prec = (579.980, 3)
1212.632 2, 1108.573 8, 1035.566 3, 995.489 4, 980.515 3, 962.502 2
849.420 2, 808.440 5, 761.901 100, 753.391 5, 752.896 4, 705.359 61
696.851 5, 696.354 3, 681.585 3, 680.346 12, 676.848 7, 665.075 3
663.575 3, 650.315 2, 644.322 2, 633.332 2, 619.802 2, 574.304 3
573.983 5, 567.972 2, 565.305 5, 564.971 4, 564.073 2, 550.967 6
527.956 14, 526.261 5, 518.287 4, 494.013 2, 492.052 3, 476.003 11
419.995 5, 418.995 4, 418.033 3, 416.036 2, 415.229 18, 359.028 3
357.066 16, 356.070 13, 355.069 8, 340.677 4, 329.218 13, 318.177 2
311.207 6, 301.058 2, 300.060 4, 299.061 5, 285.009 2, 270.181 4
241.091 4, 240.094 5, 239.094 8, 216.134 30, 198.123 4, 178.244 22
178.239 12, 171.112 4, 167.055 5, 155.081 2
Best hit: SKIGSTENLKHQPGGGK - secure
Chemical formula: C73H124N24O25
Matched intensity: 59%
Source protein: Microtubule-associated protein tau (MAPT, P10636)
Residues: 575-591
Taxon: Homo sapiens
Observed mass: 1736.918 Da
Stretches of unproven order: T6-E7, N8-L9, H11-Q12, G14-K17
Explained peaks: 155.081 internal PG; 171.112 internal IG; 198.123 b2-H2O; 216.134 b2; 311.207 b3-H2O; 318.177 y4; 329.218 b3; 340.677 y7²⁺; 415.229 y5; 518.287 y10²⁺; 526.261 y6-NH3; 550.967 y16³⁺; 574.304 p-NH3³⁺; 633.332 y12²⁺; 676.848 y13²⁺; 680.346 y7; 696.354 y14-H2O²⁺; 696.851 y14-NH3²⁺; 705.359 y14²⁺; 752.896 y15-H2O²⁺; 753.391 y15-NH3²⁺; 761.901 y15²⁺; 808.440 y8; 1035.566 y10

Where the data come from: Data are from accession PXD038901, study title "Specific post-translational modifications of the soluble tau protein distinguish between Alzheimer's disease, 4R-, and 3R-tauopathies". The biological material was derived from Homo sapiens. Sample details: material: post mortem brain cortex. Cleaved with trypsin. Instrument used: Orbitrap Fusion Lumos. Fragmentation used: HCD.